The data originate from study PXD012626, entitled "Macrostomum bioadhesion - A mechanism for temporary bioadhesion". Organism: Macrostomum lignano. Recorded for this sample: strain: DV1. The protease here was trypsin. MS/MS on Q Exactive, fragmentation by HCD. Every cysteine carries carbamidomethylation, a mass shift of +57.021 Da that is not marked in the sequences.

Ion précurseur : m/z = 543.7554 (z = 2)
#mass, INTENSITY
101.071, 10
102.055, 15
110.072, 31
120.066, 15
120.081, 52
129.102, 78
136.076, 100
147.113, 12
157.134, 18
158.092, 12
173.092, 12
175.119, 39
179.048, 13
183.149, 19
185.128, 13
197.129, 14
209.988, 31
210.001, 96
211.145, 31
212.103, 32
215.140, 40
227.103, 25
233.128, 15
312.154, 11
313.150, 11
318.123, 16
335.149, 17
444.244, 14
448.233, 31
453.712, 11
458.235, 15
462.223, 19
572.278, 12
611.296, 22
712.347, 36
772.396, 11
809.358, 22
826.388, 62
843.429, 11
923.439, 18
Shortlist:
#1 YPNTYICR | high
Modified residues: only the fixed ones
Calculated mass: 1085.4964 Da
Explained intensity: 41%
Bonds covered: 7 of 7
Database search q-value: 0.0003
Order not fixed by the main ion series: none
Fragment assignments: 136.076 (imm Y) | 158.092 (y1-NH3) | 175.119 (y1) | 233.128 (a2) | 313.150 (int PNT) | 318.123 (y2-NH3) | 335.149 (y2) | 448.233 (y3) | 453.712 (y7-NH3++) | 462.223 (y7++) | 611.296 (y4) | 712.347 (y5) | 809.358 (y6-NH3) | 826.388 (y6) | 923.439 (y7)